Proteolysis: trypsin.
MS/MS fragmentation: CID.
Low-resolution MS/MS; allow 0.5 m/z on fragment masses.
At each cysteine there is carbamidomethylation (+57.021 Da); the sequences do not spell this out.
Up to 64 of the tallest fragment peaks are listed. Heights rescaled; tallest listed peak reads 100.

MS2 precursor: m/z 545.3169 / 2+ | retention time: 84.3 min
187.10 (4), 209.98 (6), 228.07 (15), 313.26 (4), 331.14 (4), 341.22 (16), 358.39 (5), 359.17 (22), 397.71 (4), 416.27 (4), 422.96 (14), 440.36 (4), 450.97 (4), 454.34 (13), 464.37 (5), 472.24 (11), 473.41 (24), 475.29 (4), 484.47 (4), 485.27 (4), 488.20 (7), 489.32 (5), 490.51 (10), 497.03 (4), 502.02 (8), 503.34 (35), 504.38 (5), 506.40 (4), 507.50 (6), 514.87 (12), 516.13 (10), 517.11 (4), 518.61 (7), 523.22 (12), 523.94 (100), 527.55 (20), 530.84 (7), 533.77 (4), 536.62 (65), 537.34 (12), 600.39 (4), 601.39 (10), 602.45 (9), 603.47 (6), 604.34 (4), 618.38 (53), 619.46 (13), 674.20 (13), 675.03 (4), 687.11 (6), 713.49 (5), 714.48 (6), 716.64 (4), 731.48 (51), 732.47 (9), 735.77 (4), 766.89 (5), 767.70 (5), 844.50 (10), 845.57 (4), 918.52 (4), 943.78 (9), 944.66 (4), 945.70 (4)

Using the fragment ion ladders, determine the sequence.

The precursor sits at m/z 545.3169 with charge 2+, so the neutral mass is 1088.619 Da.

In the y series, reading runs from the C-terminus and begins at water plus a proton (19.018):
y 416.27: +397.25 = unidentified residues
y 503.34: +87.07 = S
y 618.38: +115.04 = D
y 731.48: +113.10 = L/I
y 844.50: +113.02 = L/I
y 945.70: +101.20 = T
Subtracting the last y ion from MH+: 143.93 = a gap that fits G + S (order open)

The b ions, taken from the N-terminus, build up from a proton (1.007):
b 359.17: +358.16 = unidentified residues
b 472.24: +113.07 = L/I
b 674.20: +201.96 = a gap that fits A + M, or D + S, or T + T (order open)
Gap between the last b ion and the whole peptide (MH+, less water): 397.42 = unidentified residues

These singly charged ions give only part of the sequence: <gap 143.93>TLLDS<gap 397.25>. L is written for L/I.

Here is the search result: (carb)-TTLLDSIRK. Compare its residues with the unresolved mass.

143.93 = (carb)-T (calculated 144.053)
397.25 = IRK (calculated 397.280)
Whole peptide: calculated 1088.619 Da, measured 1088.619.

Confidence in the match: 0.90
Peak labels: b2-H2O (228.07), a3 (331.14), b3-H2O (341.22), b3 (359.17), y3 (416.27), y7^2 (422.96), b4-H2O (454.34), b4 (472.24), y8^2 (473.41), y4-H2O (485.27), y4 (503.34), y4 13C (504.38), prec-H2O^2 (536.62), y5-H2O (600.39), y5-NH3 (601.39), y5 (618.38), y5 13C (619.46), b6 (674.20), b6 13C (675.03), y6-H2O (713.49), y6-NH3 (714.48), y6 (731.48), y6 13C (732.47), y7 (844.50), y7 13C (845.57), y8 (945.70)